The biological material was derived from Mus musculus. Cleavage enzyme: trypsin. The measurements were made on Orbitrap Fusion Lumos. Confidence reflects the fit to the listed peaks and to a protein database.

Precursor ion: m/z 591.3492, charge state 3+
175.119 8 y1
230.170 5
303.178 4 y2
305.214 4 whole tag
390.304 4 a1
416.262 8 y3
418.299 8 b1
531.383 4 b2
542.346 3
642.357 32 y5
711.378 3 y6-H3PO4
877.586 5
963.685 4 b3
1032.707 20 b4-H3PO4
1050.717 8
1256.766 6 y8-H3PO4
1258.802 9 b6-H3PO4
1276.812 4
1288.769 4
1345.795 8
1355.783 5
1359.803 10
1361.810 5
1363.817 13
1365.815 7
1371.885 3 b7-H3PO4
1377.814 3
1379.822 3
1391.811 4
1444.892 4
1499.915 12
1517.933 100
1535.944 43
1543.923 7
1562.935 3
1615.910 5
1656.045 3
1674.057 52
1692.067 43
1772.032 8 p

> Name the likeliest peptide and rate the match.
[TMTpro]-ILK[TMTpro]S[Phospho]PEIQR
Estimated confidence: 99%

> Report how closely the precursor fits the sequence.
Against the calculated m/z of 591.3491, the error is +0.2 ppm.

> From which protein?
Large ribosomal subunit protein uL4 (Rpl4, Q9D8E6), residues 292 to 300.

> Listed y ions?
y1, y2, y3 and y5.

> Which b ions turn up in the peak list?
b1, b2 and b3.